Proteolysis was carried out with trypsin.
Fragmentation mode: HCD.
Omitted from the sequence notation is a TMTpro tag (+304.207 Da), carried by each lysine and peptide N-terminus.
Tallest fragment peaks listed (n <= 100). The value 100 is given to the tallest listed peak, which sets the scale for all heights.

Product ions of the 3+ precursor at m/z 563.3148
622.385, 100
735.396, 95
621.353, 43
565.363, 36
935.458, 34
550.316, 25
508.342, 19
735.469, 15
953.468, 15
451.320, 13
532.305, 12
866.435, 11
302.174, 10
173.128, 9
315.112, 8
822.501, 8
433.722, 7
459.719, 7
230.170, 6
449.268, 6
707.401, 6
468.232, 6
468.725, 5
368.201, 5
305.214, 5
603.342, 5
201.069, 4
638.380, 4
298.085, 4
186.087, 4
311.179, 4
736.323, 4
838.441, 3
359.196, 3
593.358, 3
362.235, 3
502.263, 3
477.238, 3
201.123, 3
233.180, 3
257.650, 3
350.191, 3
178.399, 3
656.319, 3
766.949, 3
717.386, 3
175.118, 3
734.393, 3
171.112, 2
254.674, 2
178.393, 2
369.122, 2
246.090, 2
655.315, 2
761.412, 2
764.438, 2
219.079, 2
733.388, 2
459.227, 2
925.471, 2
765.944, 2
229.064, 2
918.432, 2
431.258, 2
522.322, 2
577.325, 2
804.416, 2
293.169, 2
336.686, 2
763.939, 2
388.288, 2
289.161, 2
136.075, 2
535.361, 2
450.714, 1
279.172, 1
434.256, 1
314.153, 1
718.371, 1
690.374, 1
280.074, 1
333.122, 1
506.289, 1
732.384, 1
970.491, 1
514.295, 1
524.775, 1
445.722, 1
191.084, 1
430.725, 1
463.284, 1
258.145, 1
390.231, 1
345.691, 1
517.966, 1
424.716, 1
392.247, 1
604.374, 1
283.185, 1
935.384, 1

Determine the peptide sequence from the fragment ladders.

Precursor m/z = 563.3148, charge = 3+, neutral mass = 1686.923 Da.

y series (read from the C-terminus; start 19.018, water plus a proton):
y1 451.320: +432.302 = K(+304.21)
y2 508.342: +57.022 = G
y3 565.363: +57.021 = G
y4 622.385: +57.022 = G
y5 735.469: +113.084 = L/I
y6 822.501: +87.032 = S
Delta mass, final y ion to intact peptide (MH+): 865.43 = unidentified residues

b ions: N-terminus first, starting mass one proton (1.007):
b1 362.235: +361.228 = G with the terminal +304.21
b2 449.268: +87.033 = S
b3 550.316: +101.048 = T
b4 621.353: +71.037 = A
b5 735.396: +114.043 = N
b6 866.435: +131.039 = M
b7 953.468: +87.033 = S

The matched peptide reads GSTANMSLGGGK and has a calculated mass of 1686.922 Da. The steps do not tell L from I, so the letters chosen there are not shown by the ladders.

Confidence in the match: confident, 99%
Fragment matches:
171.112  LG internal
173.128  SL-CO internal
186.087  AN internal
191.084  MS-CO internal
201.069  MS-H2O internal
201.123  SL internal
219.079  MS internal
246.090  NM internal
254.674  y2(2+)
258.145  SLG internal
283.185  y3(2+)
305.214  whole tag
315.112  NMS-H2O internal
333.122  NMS internal
362.235  b1
431.258  b2-H2O
449.268  b2
451.320  y1
508.342  y2
522.322  a3
532.305  b3-H2O
550.316  b3
565.363  y3
593.358  a4
603.342  b4-H2O
604.374  y4-H2O
621.353  b4
622.385  y4
707.401  a5
717.386  b5-H2O
718.371  b5-NH3
735.396  b5
735.469  y5
822.501  y6
838.441  a6
866.435  b6
925.471  a7
935.458  b7-H2O
953.468  b7